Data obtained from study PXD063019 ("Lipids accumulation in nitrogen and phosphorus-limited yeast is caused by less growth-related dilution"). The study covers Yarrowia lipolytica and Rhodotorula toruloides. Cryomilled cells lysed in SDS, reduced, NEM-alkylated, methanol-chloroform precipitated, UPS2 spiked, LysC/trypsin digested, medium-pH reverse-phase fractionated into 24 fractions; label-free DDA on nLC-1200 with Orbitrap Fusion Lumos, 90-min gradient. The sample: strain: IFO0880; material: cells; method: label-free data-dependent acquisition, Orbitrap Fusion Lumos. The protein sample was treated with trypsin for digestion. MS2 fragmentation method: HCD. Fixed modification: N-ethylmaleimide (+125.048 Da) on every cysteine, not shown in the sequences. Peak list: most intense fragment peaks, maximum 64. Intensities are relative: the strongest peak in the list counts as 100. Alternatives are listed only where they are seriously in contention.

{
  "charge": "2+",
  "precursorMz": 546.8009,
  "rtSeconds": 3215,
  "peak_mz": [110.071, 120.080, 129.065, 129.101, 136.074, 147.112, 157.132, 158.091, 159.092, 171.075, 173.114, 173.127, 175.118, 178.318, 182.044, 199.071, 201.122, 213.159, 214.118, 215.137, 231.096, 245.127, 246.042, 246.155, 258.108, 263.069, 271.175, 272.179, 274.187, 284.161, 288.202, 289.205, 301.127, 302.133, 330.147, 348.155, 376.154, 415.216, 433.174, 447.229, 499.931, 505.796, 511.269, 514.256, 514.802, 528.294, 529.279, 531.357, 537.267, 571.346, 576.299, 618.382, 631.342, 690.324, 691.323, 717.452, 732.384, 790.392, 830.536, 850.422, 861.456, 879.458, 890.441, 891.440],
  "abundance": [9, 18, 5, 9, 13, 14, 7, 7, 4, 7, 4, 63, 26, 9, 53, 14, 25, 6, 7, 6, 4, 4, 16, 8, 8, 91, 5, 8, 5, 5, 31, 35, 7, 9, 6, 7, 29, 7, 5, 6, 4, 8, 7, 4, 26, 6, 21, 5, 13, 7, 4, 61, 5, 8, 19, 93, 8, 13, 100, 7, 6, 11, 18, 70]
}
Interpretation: DM(ox)IVSTGLIK [98%]
Molecular formula: C47H85N11O16S
Error: -2.2 ppm
Share of listed intensity explained: 40%
Residues the ladder does not order: D1-M2, T6-I9
Fragment assignments:
m/z 147.112: y1+
m/z 531.357: y5+
m/z 618.382: y6+
m/z 717.452: y7+
m/z 830.536: y8+
m/z 263.069: b2+
m/z 376.154: b3+
m/z 129.101: y1-H2O+
m/z 199.071: b2-CH4SO+
m/z 348.155: a3+
m/z 514.802: precursor-CH4SO++
m/z 447.229: int M(ox)IVS